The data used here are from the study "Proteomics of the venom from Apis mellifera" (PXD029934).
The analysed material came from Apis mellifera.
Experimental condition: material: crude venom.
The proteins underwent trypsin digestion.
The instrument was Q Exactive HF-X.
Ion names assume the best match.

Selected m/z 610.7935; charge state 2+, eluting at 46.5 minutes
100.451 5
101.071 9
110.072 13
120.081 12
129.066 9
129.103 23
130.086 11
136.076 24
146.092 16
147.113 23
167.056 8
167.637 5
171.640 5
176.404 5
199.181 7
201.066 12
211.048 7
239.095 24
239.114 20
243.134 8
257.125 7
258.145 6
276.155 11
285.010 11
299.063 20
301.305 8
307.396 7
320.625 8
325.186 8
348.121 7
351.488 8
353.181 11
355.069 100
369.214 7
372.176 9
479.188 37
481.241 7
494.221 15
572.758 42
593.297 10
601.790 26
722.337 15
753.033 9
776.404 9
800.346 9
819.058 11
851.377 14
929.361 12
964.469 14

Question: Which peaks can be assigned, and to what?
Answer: y1 +K (147.113); y2 +E (276.155); y3 +W[+31.9898] (494.221); y4 +V (593.297); y5 +E (722.337); y6 +E (851.377); y7 +L (964.469); b2 +QQ (257.125); y1-H2O (129.103); y1-NH3 (130.086); y2-H2O (258.145); b2-H2O (239.114); b3-NH3 (353.181); b4-H2O (481.241); a1 (101.071); precursor-H2O++ (601.790); LEE internal (372.176)

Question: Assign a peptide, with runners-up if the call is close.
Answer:
- QQLEEVW[+31.9898]EK [90%]

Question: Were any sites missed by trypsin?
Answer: None.

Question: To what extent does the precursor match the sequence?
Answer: Computed m/z 610.7933, giving +0.3 ppm error.